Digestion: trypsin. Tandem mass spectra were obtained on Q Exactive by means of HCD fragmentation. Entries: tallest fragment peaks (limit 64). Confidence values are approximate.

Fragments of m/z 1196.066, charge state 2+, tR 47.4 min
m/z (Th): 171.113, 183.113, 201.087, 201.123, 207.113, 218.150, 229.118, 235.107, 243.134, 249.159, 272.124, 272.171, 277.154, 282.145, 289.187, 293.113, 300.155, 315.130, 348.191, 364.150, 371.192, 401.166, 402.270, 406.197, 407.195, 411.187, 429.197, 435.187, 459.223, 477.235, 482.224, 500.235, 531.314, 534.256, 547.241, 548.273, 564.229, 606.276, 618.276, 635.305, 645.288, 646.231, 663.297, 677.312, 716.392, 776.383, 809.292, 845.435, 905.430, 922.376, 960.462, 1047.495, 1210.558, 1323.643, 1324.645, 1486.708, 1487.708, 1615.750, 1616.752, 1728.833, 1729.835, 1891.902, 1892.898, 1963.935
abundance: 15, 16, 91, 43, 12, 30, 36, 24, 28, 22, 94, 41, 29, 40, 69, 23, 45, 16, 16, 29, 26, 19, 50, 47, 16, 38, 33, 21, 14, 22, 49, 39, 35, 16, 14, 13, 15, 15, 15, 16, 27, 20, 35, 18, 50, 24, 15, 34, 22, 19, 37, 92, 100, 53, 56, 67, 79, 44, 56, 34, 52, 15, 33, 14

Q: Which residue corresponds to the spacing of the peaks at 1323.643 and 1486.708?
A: The observed gap, 163.065, agrees with the residue mass of tyrosine (Y), 163.063.

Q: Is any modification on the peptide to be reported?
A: Modifications to report: none.

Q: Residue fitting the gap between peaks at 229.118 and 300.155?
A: With a residue mass of 71.037, alanine (A) matches the gap of 71.037.

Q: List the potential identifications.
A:
- EVAEAYLEYLYSDEGQEIAAK (0.99)

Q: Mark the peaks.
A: 171.113: int VA | 201.087: int AE | 201.123: a2 | 207.113: int AY-CO | 218.150: y2 | 229.118: b2 | 235.107: int AY | 243.134: int LE | 249.159: int YL-CO | 272.124: int AEA | 277.154: int YL | 282.145: b3-H2O | 289.187: y3 | 293.113: int EY | 300.155: b3 | 315.130: int EGQ | 348.191: int AYL | 364.150: int EAY | 371.192: int QEI | 402.270: y4 | 406.197: int YLE | 411.187: b4-H2O | 429.197: b4 | 435.187: int AEAY | 477.235: int EAYL | 482.224: b5-H2O | 500.235: b5 | 531.314: y5 | 635.305: a6 | 645.288: b6-H2O | 663.297: b6 | 716.392: y7 | 776.383: b7 | 845.435: y8 | 905.430: b8 | 960.462: y9 | 1047.495: y10 | 1210.558: y11 | 1323.643: y12 | 1324.645: y12 13C | 1486.708: y13 | 1487.708: y13 13C | 1615.750: y14 | 1616.752: y14 13C | 1728.833: y15 | 1729.835: y15 13C | 1891.902: y16 | 1892.898: y16 13C

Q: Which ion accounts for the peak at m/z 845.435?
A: The peak at m/z 845.435 belongs to y8, i.e. the last 8 residues (EGQEIAAK), charge 1+.

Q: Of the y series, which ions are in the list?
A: y2, y3, y4, y5, y7, y8, y9, y10, y11, y12, y13, y14, y15 and y16.

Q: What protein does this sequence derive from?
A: Sulfate ABC transporter, periplasmic sulfate-binding protein (Cthe_2531, A3DIF4, Acetivibrio thermocellus), residues 282 to 302.